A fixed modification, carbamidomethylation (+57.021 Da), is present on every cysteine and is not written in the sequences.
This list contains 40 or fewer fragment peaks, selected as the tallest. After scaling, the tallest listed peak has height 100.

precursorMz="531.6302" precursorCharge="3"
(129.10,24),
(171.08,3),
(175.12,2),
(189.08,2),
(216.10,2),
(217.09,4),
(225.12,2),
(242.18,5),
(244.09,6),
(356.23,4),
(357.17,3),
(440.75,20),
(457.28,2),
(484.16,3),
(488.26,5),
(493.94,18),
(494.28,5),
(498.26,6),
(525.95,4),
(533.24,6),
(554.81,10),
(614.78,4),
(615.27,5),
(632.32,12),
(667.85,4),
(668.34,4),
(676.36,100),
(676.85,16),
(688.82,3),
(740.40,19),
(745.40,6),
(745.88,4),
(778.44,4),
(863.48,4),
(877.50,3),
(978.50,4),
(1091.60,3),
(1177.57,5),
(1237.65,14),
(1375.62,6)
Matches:
- IKNEIDSTLTFRR	99%
Calculated monoisotopic mass: 1591.8682 Da; Matched intensity: 63%; Cleavages seen: 7 of 12; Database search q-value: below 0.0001; Stretches of unproven order: S7-R12
Fragment assignments: 175.12 -> y_1 | 440.75 -> y_7++ | 498.26 -> y_8++ | 554.81 -> y_9++ | 1237.65 -> y_10 | 676.36 -> y_11++ | 740.40 -> y_12++ | 493.94 -> y_12+++ | 242.18 -> b_2 | 356.23 -> b_3 | 863.48 -> y_7-NH3 | 978.50 -> y_8-NH3 | 1091.60 -> y_9-NH3 | 667.85 -> y_11-NH3++ | 525.95 -> precursor-NH3+++ | 189.08 -> internal ST | 244.09 -> internal NE

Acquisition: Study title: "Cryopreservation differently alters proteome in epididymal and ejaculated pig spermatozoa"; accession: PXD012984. The sample is from Sus scrofa domesticus. Sperm pellets extracted in urea/thiourea/CHAPS buffer, cleaned by 1D SDS-PAGE, in-gel trypsin digestion; nanoLC C18 180 min gradient on TripleTOF 5600, data-dependent acquisition for the spectral library and SWATH for quantification. Sample conditions: material: spermatozoa. Proteins were cut into peptides with trypsin. Source instrument: TripleTOF 5600.